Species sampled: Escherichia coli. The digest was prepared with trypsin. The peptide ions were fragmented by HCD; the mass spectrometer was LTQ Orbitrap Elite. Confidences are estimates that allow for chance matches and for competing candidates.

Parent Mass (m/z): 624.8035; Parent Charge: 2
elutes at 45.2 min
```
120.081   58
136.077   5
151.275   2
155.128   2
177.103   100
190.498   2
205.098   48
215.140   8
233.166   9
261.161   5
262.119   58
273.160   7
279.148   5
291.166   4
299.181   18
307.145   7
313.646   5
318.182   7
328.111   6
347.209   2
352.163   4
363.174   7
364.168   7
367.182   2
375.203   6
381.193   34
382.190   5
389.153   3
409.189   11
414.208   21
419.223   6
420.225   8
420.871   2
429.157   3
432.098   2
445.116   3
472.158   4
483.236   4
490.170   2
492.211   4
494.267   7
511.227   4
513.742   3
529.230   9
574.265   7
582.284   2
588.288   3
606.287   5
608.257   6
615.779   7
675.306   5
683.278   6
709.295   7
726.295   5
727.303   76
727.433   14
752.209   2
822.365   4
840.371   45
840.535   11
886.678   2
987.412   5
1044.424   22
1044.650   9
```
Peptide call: GFGFITPDDGSK(+8)
Assignment confidence: confident
Mods: a heavy SILAC label on K12
Theoretical neutral mass: 1247.5914 Da
Matched intensity: 56%
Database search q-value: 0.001
Labelled peaks:
```
120.081   58 imm F
136.077   5 n/a
151.275   2 n/a
155.128   2 y1
177.103   100 a2
190.498   2 n/a
205.098   48 b2
215.140   8 internal IT
233.166   9 internal FI-28
261.161   5 internal FI
262.119   58 b3
273.160   7 n/a
279.148   5 n/a
291.166   4 n/a
299.181   18 y3
307.145   7 n/a
313.646   5 y6(2+)
318.182   7 internal GFI
328.111   6 internal PDD
347.209   2 n/a
352.163   4 internal FGF
363.174   7 n/a
364.168   7 y7(2+)
367.182   2 n/a
375.203   6 n/a
381.193   34 a4
382.190   5 a4 13C
389.153   3 n/a
409.189   11 b4
414.208   21 y4
419.223   6 internal GFIT
420.225   8 n/a
420.871   2 n/a
429.157   3 internal TPDD
432.098   2 n/a
445.116   3 n/a
472.158   4 n/a
483.236   4 n/a
490.170   2 n/a
492.211   4 n/a
494.267   7 n/a
511.227   4 y5-18
513.742   3 n/a
529.230   9 y5
574.265   7 n/a
582.284   2 n/a
588.288   3 n/a
606.287   5 n/a
608.257   6 n/a
615.779   7 n/a
675.306   5 n/a
683.278   6 n/a
709.295   7 n/a
726.295   5 n/a
727.303   76 n/a
727.433   14 n/a
752.209   2 n/a
822.365   4 n/a
840.371   45 n/a
840.535   11 n/a
886.678   2 n/a
987.412   5 n/a
1044.424   22 n/a
1044.650   9 n/a
```